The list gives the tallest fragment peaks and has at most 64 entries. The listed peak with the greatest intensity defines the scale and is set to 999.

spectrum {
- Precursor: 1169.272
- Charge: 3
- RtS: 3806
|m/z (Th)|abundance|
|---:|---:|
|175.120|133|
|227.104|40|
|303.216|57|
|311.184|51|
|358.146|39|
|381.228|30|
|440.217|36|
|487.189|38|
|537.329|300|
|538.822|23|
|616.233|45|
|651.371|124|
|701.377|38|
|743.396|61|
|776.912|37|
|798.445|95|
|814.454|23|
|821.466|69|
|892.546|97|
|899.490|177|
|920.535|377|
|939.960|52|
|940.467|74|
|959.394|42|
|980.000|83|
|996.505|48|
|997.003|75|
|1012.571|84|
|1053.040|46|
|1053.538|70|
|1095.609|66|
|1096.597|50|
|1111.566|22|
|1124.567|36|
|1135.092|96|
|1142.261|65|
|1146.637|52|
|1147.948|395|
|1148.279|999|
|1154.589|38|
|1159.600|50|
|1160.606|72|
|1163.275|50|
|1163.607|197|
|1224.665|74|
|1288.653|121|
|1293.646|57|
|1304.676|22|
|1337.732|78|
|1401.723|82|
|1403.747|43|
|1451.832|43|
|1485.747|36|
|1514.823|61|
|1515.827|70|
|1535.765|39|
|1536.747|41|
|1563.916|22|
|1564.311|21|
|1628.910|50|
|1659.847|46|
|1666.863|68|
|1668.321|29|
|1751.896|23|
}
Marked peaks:
175.12,y1 +R
303.22,y2 +K
537.33,y4 +PH
651.37,y5 +N
798.45,y6 +F
899.49,y7 +T
1012.57,y8 +L
1159.60,y9 +M[Oxidation]
1288.65,y10 +E
1401.72,y11 +L
701.38,y11++
1514.82,y12 +L
814.45,y13++ +L
1293.65,y22++
311.18,b3 +GPR
821.47,b8
920.54,b9 +V
1146.64,b11 +PE
1535.77,b14 +MEE
939.96,b18++
996.51,b19++ +L
1053.04,b20++ +L
1095.61,y9-CH4SO
1337.73,y11-CH4SO
1563.92,y13-CH4SO
892.55,a9
1147.95,prec-CH4SO+++
1163.28,prec-H2O+++
1163.61,prec-NH3+++
227.10,int PE
358.15,int PEM
487.19,int PEME
616.23,int PEMEE
940.47,b18++ isotope
997.00,b19++ isotope
1053.54,b20++ isotope
1148.28,prec-CH4SO+++ isotope
1515.83,y12 isotope
Putative peptide: GPRPVQSVVPEMEESGAQLLLEM[Oxidation]LTFNPHKR (99%)
Modifications: oxidation on M23
Calculated monoisotopic mass: 3504.7857 Da
Matched intensity: 79%
Protein match: Cyclin-dependent kinase 4 (CDK4, P11802)
Position in protein: 253-283
Precursor neutral mass: 3504.794 Da
Residues the ladder does not order: G1-R3, P4-V8, P10-E11, M12-E14, S15-Q18, P28-H29

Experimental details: The sample analysed here came from Homo sapiens. Protein digestion was performed with trypsin. Peptide fragmentation: HCD.